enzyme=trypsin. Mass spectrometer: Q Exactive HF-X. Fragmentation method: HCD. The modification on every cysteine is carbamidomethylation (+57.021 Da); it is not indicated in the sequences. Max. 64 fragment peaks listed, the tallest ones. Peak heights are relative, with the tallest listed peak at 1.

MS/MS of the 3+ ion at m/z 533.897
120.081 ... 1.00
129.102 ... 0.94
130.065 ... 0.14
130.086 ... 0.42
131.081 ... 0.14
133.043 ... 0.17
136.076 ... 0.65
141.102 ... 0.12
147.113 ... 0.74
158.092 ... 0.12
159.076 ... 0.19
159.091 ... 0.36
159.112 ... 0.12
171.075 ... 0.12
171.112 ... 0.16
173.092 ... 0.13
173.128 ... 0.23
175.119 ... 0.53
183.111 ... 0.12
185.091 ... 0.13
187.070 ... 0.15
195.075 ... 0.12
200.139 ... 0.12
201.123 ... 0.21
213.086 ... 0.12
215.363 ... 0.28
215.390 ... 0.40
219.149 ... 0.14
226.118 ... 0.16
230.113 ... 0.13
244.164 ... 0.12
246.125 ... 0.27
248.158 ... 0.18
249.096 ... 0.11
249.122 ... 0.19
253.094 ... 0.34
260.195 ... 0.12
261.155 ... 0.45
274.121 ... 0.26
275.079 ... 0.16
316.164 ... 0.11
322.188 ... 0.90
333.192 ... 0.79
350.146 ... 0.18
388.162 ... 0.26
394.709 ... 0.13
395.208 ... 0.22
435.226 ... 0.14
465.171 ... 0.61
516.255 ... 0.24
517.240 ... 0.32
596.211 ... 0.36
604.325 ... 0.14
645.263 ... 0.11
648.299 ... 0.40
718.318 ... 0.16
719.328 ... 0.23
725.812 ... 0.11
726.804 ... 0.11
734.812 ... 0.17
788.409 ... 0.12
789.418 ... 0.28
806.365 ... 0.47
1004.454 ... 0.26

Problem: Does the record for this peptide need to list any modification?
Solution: Modifications to report: none.

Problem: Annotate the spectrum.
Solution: 147.113 = y1, 333.192 = y2, 648.299 = y5, 719.328 = y6, 806.365 = y7, 1004.454 = y9, 734.812 = y13++, 596.211 = b5, 129.102 = y1-H2O, 130.086 = y1-NH3, 316.164 = y2-NH3, 725.812 = y13-H2O++, 350.146 = internal PDH, 465.171 = internal PDHD, 159.091 = immonium W

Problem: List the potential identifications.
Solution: MPDHDPTSADAEWK (confidence 0.99)

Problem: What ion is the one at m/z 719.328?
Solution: The signal at m/z 719.328 corresponds to y6, namely the last 6 residues (ADAEWK), charge 1+.

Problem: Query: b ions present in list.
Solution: b5.

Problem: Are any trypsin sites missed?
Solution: No missed sites.

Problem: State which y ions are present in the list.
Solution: y1, y2, y5, y6, y7, y9 and y13.